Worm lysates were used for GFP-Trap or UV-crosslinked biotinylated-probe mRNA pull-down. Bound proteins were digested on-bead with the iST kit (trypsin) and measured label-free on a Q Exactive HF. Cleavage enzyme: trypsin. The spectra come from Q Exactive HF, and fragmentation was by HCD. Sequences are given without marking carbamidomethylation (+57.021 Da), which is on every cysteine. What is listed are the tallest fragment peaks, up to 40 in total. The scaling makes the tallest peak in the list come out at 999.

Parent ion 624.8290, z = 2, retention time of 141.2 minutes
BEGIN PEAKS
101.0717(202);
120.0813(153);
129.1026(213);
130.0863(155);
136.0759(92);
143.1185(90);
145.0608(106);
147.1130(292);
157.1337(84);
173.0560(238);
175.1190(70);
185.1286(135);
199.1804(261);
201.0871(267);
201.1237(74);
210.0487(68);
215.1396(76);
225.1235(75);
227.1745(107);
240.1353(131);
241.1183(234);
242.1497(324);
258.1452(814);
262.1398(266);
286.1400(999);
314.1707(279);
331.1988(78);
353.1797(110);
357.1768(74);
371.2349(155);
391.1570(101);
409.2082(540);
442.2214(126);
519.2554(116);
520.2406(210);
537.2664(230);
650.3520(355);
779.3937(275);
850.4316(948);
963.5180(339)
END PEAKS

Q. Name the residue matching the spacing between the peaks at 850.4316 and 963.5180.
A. The step is 113.0864; leucine or isoleucine (L/I) has residue mass 113.0841 and matches it.

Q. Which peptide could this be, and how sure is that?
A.
1. N[Deamidated]GLIAELQFDK (prob. 98%)

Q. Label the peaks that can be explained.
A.
immonium Q	101.0717
immonium F	120.0813
y1-H2O	129.1026
y1-NH3	130.0863
a2	145.0608
y1	147.1130
internal-IA-CO	157.1337
b2	173.0560
internal-IA	185.1286
internal-LI-CO	199.1804
internal-AE	201.0871
internal-LI	227.1745
internal-LQ	242.1497
a3	258.1452
y2	262.1398
b3	286.1400
internal-IAE	314.1707
y3	409.2082
y4-H2O	519.2554
y4-NH3	520.2406
y4	537.2664
y5	650.3520
y6	779.3937
y7	850.4316
y8	963.5180

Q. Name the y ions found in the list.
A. y1, y2, y3, y4, y5, y6, y7 and y8.

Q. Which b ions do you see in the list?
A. b2 and b3.

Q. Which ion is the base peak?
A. m/z 286.1400: b3, the first 3 residues (NGL), charge 1+.